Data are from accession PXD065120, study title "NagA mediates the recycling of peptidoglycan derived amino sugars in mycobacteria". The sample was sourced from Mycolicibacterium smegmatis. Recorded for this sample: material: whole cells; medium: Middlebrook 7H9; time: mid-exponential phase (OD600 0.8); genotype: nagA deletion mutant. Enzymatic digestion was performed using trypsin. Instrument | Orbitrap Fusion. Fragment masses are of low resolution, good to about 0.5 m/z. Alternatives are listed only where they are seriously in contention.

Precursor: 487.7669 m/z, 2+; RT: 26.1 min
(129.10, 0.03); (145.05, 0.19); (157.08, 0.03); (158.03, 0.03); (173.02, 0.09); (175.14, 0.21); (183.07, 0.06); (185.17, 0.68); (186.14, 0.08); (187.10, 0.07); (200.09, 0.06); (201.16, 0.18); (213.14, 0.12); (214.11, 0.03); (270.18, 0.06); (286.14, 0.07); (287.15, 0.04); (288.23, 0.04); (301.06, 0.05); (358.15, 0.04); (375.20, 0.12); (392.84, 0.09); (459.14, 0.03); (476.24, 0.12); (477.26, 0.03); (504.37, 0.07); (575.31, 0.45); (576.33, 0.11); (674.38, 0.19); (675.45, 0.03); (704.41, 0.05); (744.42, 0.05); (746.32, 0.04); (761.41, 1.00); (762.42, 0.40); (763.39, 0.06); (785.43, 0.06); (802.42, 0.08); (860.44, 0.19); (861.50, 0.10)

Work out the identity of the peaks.
y1+	175.14
y2+	288.23
y3+	375.20
y4+	504.37
y5+	575.31
y6+	674.38
y7+	802.42
b2+	173.02
b3+	301.06
y1-H2O+	157.08
y2-H2O+	270.18
y3-NH3+	358.15
y7-NH3+	785.43
y7-H2O++	392.84
a2+	145.05
y5+ 13C	576.33
y6+ 13C	675.45

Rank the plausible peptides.
TAQVAESLR, probability 99%

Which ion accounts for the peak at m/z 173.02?
m/z 173.02 is assigned as b2+, that is, the first 2 residues (TA), charge 1+.

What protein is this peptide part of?
Delta3,5-delta2,4-dienoyl-CoA isomerase (MSMEG_6353, A0R5Y0), residues 230 to 238.